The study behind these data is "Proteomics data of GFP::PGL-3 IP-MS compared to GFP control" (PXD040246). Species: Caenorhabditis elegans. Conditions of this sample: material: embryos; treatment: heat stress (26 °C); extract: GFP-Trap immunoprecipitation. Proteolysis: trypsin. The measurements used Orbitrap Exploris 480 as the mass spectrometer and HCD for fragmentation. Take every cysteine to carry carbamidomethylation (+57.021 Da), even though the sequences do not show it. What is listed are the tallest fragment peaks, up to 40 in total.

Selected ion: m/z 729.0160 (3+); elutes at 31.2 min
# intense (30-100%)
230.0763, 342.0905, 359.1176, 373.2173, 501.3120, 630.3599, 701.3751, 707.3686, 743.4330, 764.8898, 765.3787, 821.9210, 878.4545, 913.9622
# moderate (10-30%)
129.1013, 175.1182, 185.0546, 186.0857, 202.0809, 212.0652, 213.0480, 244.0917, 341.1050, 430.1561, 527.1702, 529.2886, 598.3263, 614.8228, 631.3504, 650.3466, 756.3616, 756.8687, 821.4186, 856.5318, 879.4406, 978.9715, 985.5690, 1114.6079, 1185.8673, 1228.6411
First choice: DNEANLDNANEELIEKPTR 99%
Modified residues: none; Molecular formula: C89H145N27O37; Calculated monoisotopic mass: 2184.0295 Da; Precursor error: -1.5 ppm; Share of listed intensity explained: 78%; Protein: DNA-directed RNA polymerase II subunit RPB2 (rpb-2, Q10578); Position in protein: 822-840; Protein's organism: Caenorhabditis elegans
Annotated peaks:
| m/z | ion |
|---|---|
| 230.0763 | b2 |
| 373.2173 | y3 |
| 764.8898 | y13²⁺ |
| 359.1176 | b3 |
| 878.4545 | y15²⁺ |
| 821.9210 | y14²⁺ 13C |
| 913.9622 | y16²⁺ |
| 630.3599 | y5 |
| 707.3686 | y12²⁺ |
| 743.4330 | y6 |
| 342.0905 | b3-NH3 |
| 501.3120 | y4 |
| 1228.6411 | y10 |
| 985.5690 | y8 |
| 821.4186 | y14²⁺ |
| 650.3466 | y11²⁺ |
| 212.0652 | b2-H2O |
| 856.5318 | y7 |
| 614.8228 | y10²⁺ |
| 213.0480 | b2-NH3 |
| 202.0809 | a2 |
| 175.1182 | y1 |
| 1114.6079 | y9 |
| 244.0917 | internal-NE |
| 756.8687 | y13-NH3²⁺ 13C |
| 756.3616 | y13-NH3²⁺ |
| 430.1561 | b4 |
| 341.1050 | b3-H2O |
| 527.1702 | b5-NH3 |
| 186.0857 | internal-AN |